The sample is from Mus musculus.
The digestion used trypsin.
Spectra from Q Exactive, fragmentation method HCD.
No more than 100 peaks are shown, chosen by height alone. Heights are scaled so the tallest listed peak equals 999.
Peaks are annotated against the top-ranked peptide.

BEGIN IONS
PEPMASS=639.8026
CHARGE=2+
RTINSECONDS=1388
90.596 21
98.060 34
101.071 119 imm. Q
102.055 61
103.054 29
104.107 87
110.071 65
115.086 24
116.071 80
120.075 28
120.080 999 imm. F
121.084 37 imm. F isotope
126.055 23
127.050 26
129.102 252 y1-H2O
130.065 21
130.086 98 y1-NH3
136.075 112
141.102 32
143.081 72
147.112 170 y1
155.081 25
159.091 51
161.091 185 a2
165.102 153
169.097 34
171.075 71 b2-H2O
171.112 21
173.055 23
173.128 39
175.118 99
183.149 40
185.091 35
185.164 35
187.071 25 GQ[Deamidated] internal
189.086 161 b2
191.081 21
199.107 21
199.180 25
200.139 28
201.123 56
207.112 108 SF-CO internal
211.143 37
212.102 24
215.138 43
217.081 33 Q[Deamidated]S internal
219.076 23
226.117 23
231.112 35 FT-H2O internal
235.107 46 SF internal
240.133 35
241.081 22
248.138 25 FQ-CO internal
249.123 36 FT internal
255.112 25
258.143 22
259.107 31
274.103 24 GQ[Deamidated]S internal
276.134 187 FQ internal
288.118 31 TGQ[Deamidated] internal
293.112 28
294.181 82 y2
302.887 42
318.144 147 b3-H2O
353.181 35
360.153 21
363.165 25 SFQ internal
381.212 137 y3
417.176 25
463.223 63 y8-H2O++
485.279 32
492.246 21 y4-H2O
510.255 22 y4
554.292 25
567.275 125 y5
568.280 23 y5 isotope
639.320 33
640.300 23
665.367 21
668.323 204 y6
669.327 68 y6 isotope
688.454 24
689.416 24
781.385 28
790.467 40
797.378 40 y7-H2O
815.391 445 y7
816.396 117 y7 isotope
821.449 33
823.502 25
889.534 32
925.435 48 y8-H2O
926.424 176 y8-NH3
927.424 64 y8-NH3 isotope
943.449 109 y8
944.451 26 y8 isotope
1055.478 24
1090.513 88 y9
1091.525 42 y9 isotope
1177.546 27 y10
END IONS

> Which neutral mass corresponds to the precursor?
By the relation M = (m/z − 1.00728) × 2, M is 1277.591 Da.

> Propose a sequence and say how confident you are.
TSFQFTGQ[Deamidated]SFK
Confidence in the match: 99%

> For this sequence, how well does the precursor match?
Calculated m/z 639.8037 implies an error of -1.7 ppm.

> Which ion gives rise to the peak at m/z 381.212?
At m/z 381.212: y3, corresponding to the last 3 residues (SFK), charge 1+.

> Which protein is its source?
Titin (Ttn, A2ASS6), residues 34591 to 34601.

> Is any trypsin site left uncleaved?
No site was missed.